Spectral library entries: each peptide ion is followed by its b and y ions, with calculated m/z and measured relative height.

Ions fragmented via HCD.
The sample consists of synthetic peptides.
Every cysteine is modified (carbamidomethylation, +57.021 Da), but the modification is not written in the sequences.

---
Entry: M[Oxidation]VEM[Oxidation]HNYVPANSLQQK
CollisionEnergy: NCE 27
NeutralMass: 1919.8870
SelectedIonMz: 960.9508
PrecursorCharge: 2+
moz: [885.48, 1036.42, 937.35, 984.55, 1261.65, 1147.61, 773.38, 1398.71, 837.90, 275.17, 699.86, 603.35, 403.23, 774.29, 717.39, 376.15, 1518.67, 887.90, 516.31, 703.30, 660.25, 1204.51, 523.19, 247.11]
rel: [999, 590, 184, 155, 121, 114, 100, 86, 82, 81, 69, 69, 68, 58, 57, 55, 55, 32, 31, 31, 30, 20, 19, 16]
ann: ["y8", "b8", "b7", "y9", "y11", "y10", "y13++", "y12", "y14++", "y2", "y12++", "y5", "y3", "b6", "y6", "b3", "b13", "b15++", "y4", "b12++", "b5", "b10", "b4", "b2"]

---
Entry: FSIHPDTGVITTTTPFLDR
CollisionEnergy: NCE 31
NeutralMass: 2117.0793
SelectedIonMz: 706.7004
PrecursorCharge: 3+
moz: [647.35, 954.47, 748.40, 849.45, 1051.54, 1067.55, 950.49, 175.12, 485.25, 324.18, 855.40, 584.80, 243.13, 534.28, 1168.60, 858.44, 526.27, 374.70, 403.23, 550.30]
rel: [999, 676, 353, 333, 295, 289, 260, 232, 202, 176, 170, 140, 123, 77, 70, 57, 52, 48, 47, 44]
ann: ["y5", "b9", "y6", "y7", "y9", "b10", "y8", "y1", "b4", "y5++", "b8", "b11++", "b4++", "b10++", "b11", "b16++", "y9++", "y6++", "y3", "y4"]

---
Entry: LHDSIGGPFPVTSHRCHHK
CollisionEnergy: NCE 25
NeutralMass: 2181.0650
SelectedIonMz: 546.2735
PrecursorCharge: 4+
moz: [629.81, 680.34, 420.21, 389.20, 501.59, 703.35, 581.29, 531.75, 751.88, 924.46, 623.31, 566.29, 808.90, 520.59, 462.73, 453.21, 340.67, 251.15, 511.26, 780.39, 539.60, 679.33, 690.33, 147.11, 284.17]
rel: [999, 324, 174, 119, 112, 95, 62, 47, 46, 42, 34, 34, 31, 28, 21, 20, 19, 18, 16, 13, 13, 12, 9, 9, 6]
ann: ["y10++", "b7", "y10+++", "b8++", "y12+++", "y11++", "y9++", "y8++", "y12++", "b9", "b6", "b5", "y14++", "y13+++", "b9++", "b4", "b7++", "b2", "b10++", "y13++", "y14+++", "b18+++", "y18+++", "y1", "y2"]

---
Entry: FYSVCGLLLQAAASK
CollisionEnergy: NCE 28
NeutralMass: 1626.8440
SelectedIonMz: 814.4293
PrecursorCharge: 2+
moz: [1131.62, 971.59, 801.48, 311.14, 1317.72, 688.40, 398.17, 575.31, 1230.69, 447.26, 566.31, 305.18, 234.14, 376.22, 914.57, 615.85, 659.36, 740.90, 497.24, 827.38, 147.11, 940.46, 657.27, 1053.54, 1181.60, 1252.64, 714.29, 1480.78, 1323.68]
rel: [999, 686, 494, 485, 456, 437, 379, 269, 212, 192, 178, 171, 137, 131, 129, 44, 43, 40, 39, 36, 35, 26, 21, 20, 15, 11, 6, 5, 5]
ann: ["y11", "y10", "y8", "b2", "y13", "y7", "b3", "y6", "y12", "y5", "y11++", "y3", "y2", "y4", "y9", "y12++", "y13++", "y14++", "b4", "b7", "y1", "b8", "b5", "b9", "b10", "b11", "b6", "y14", "b12"]

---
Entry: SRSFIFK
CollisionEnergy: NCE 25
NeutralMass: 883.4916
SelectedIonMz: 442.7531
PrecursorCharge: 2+
moz: [591.32, 738.39, 147.11, 294.18, 478.24, 641.37, 244.14, 407.27, 296.17, 331.17, 554.33, 399.24, 369.70, 239.62]
rel: [999, 744, 498, 425, 223, 46, 22, 21, 12, 11, 8, 8, 7, 2]
ann: ["b5", "b6", "y1", "y2", "b4", "y5", "b2", "y3", "b5++", "b3", "y4", "y6++", "b6++", "b4++"]